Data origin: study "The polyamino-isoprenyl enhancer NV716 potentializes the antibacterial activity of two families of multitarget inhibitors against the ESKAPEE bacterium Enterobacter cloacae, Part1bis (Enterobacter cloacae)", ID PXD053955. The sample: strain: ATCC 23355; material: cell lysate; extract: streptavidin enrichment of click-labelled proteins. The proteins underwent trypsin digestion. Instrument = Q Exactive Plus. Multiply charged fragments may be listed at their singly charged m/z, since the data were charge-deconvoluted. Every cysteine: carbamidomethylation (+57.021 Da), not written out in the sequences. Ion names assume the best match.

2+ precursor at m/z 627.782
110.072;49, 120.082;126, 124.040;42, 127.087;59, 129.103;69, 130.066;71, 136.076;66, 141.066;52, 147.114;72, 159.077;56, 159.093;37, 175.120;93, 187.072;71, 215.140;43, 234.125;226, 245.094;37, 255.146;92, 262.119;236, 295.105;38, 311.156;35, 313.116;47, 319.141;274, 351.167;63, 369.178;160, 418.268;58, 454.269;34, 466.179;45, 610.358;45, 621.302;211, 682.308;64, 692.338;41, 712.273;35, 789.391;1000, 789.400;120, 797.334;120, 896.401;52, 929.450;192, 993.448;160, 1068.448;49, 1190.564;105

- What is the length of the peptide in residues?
  Residue count: 11.

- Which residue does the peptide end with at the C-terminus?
  R = arginine.

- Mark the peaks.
    175.120 y1
  621.302 y5
  311.156 y5^2+
  692.338 y6
  789.391 y7
  993.448 y9
  262.119 b2
  319.141 b3
  466.179 b4
  929.450 y9-64
  245.094 b2-17
  234.125 a2
  159.077 internal EG-28
  187.072 internal EG
  120.082 imm(F)
  136.076 imm(Y)

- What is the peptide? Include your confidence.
  NFGM(+15.99)PAPEGYR (high)